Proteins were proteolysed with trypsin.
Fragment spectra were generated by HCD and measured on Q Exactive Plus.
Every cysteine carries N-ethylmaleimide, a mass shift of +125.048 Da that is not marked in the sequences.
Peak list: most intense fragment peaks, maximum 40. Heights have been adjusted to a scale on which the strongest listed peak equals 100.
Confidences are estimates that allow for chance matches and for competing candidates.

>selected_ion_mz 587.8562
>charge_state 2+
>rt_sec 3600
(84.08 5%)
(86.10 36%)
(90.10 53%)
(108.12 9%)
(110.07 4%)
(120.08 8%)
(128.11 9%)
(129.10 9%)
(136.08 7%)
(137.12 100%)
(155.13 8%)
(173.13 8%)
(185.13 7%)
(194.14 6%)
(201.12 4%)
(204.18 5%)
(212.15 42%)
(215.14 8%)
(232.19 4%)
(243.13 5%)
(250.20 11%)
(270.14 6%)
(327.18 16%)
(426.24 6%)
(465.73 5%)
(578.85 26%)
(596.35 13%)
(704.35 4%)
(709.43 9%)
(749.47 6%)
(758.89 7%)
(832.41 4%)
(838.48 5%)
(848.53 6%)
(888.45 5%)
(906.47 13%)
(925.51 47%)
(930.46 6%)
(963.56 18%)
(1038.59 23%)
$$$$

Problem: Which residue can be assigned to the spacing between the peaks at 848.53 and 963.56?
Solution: The gap amounts to 115.03; the matching residue is aspartate (D) at residue mass 115.03.

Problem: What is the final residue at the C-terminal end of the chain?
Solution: The residue is lysine (K).

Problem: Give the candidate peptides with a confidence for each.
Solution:
1. K(+8)LSELGLVDGK(+8) [very high, 99%]

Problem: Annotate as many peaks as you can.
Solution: {"155.13": "y1", "212.15": "y2", "327.18": "y3", "426.24": "y4", "596.35": "y6", "709.43": "y7", "838.48": "y8", "925.51": "y9", "1038.59": "y10", "250.20": "b2", "749.47": "b7", "848.53": "b8", "963.56": "b9", "137.12": "y1-H2O", "194.14": "y2-H2O", "232.19": "b2-H2O", "578.85": "prec-H2O++", "173.13": "internal LS-CO", "201.12": "internal LS", "215.14": "internal EL-CO", "243.13": "internal EL", "86.10": "imm L/I"}